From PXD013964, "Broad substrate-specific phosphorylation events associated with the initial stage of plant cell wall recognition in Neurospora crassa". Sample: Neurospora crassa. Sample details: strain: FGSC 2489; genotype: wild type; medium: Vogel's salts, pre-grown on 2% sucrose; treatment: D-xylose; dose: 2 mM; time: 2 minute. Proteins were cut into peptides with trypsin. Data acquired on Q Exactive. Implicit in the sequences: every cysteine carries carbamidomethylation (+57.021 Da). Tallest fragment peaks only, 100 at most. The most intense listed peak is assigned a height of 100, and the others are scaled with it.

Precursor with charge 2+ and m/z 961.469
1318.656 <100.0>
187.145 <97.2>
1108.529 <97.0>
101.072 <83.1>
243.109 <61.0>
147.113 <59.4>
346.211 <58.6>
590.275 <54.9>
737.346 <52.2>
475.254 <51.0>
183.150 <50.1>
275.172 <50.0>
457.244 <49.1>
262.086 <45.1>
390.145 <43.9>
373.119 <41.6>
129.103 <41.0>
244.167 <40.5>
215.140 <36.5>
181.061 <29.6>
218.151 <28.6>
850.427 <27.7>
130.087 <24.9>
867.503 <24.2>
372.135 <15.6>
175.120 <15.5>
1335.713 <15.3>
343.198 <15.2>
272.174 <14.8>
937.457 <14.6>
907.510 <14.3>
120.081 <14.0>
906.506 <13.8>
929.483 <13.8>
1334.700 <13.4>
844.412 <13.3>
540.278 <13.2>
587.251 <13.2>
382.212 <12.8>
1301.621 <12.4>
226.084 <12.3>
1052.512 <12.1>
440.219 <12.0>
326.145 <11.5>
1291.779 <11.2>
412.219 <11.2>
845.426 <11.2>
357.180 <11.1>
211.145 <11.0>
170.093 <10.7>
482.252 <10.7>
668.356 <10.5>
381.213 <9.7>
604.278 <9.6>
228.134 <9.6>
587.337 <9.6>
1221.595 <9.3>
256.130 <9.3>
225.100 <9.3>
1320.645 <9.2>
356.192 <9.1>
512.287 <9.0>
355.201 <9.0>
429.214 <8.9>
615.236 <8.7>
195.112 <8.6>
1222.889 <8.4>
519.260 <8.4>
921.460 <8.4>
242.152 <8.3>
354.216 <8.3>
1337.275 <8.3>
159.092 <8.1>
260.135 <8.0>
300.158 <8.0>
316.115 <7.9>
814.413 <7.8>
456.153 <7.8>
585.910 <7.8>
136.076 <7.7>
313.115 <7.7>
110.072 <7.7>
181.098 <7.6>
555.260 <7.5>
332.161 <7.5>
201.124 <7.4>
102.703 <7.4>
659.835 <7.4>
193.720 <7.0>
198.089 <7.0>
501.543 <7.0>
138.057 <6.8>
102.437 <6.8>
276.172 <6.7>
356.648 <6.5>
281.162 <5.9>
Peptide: TLQNM(ox)PIGNSLFDEAGAK
Reliability: high
Other possibilities: n/a
Mods: oxidation on M5
Calculated monoisotopic mass: 1920.9251 Da
Bonds covered: 15 of 17
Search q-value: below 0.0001
Species: Neurospora crassa
Residues the ladder does not order: T1-L2, G8-N9
Fragment ions:
- 147.11: y1
- 218.15: y2
- 275.17: y3
- 346.21: y4
- 475.25: y5
- 590.28: y6
- 737.35: y7
- 850.43: y8
- 937.46: y9
- 1108.53: y11
- 1221.60: y12
- 1318.66: y13
- 659.84: y13^2
- 215.14: b2
- 343.20: b3
- 457.24: b4
- 604.28: b5
- 814.41: b7
- 129.10: y1-H2O
- 130.09: y1-NH3
- 201.12: y2-NH3
- 1301.62: y13-NH3
- 440.22: b4-NH3
- 540.28: b5-CH4SO
- 587.25: b5-NH3
- 187.15: a2
- 183.15: int. PI-CO
- 211.15: int. PI
- 242.15: int. LQ
- 243.11: int. QN
- 262.09: int. NM(ox)
- 316.12: int. DEA
- 356.19: int. LQN
- 382.21: int. PIGN
- 390.15: int. QNM(ox)
- 101.07: immonium Q
- 120.08: immonium F